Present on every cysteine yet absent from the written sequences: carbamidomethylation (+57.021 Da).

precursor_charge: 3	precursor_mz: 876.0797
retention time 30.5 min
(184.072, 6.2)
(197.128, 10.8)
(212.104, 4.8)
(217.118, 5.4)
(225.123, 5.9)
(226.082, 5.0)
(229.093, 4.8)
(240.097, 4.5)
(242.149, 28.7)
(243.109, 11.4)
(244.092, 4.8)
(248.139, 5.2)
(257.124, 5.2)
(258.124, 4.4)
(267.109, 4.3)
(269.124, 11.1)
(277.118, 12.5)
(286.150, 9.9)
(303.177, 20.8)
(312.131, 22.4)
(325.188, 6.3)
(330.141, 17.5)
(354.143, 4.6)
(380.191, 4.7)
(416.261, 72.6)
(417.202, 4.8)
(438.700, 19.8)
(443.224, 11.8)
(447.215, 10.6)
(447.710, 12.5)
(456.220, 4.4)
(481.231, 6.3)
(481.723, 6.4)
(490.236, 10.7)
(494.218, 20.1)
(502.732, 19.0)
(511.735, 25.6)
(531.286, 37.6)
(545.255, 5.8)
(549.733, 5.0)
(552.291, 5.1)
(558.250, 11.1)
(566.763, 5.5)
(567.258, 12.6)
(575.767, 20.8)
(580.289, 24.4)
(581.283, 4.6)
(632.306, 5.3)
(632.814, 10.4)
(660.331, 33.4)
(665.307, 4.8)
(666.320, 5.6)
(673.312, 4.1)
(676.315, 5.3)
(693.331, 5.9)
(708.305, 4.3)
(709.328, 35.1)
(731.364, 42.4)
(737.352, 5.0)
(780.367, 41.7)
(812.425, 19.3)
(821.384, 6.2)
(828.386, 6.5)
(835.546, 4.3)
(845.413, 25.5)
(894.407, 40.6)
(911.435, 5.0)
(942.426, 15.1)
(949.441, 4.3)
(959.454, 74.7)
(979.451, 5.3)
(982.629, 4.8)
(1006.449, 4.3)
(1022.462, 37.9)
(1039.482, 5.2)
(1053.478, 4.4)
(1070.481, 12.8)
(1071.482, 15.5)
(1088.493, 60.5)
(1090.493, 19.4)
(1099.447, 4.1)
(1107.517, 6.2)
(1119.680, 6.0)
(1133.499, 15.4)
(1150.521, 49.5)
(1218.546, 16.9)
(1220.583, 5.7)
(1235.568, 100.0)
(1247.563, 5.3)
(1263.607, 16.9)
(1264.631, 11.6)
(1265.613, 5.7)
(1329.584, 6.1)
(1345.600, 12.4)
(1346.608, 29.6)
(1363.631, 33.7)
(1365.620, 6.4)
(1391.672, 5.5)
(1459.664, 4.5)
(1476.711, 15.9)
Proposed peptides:
- [+43.0058]-GTQLHEANQQLQFENNAEDLQR - 99%
Elemental formula: C108H168N36O41
Calculated mass: 2625.2168 Da
Precursor mass error: +0.2 ppm
Source protein: Spectrin alpha chain, erythrocytic 1 (SPTA1, P02549)
Location: 680-701
Species: Homo sapiens
Measured neutral mass: 2625.217 Da
Fragment annotation: 184.07 (b2-H2O) | 226.08 (internal EN-H2O) | 229.09 (internal NN) | 242.15 (internal QL) | 243.11 (internal NQ) | 244.09 (internal EN) | 257.12 (internal QQ) | 267.11 (internal HE) | 277.12 (internal FE) | 286.15 (y2-NH3) | 303.18 (y2) | 312.13 (b3-H2O) | 330.14 (b3) | 380.19 (internal LHE) | 416.26 (y3) | 438.70 (b8-H2O^2+) | 443.22 (b4) | 447.71 (b8^2+) | 502.73 (b9-H2O^2+) | 511.74 (b9^2+) | 531.29 (y4) | 552.29 (a5) | 566.76 (b10-H2O^2+) | 567.26 (b10-NH3^2+) | 575.77 (b10^2+) | 580.29 (b5) | 632.31 (b11^2+) | 660.33 (y5) | 673.31 (y11-H2O^2+) | 709.33 (b6) | 731.36 (y6) | 780.37 (b7) | 828.39 (y7-NH3) | 845.41 (y7) | 894.41 (b8) | 942.43 (y8-NH3) | 959.45 (y8) | 1022.46 (b9) | 1039.48 (b18-H2O^2+) | 1070.48 (y9-H2O) | 1071.48 (y9-NH3) | 1088.49 (y9) | 1133.50 (b10-NH3) | 1150.52 (b10) | 1218.55 (y10-NH3) | 1235.57 (y10) | 1263.61 (b11) | 1345.60 (y11-H2O) | 1346.61 (y11-NH3) | 1363.63 (y11) | 1391.67 (b12) | 1459.66 (y12-NH3) | 1476.71 (y12)

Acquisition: Taxon: Homo sapiens. Sample conditions: material: lung tissue; clinical group: adjacent non-tumor lung; method: label-free LC-MS/MS, Q Exactive, basic reversed-phase fractionation; fraction: bRPLC fraction 07. Proteins were subjected to digestion with trypsin. Dissociation method: HCD.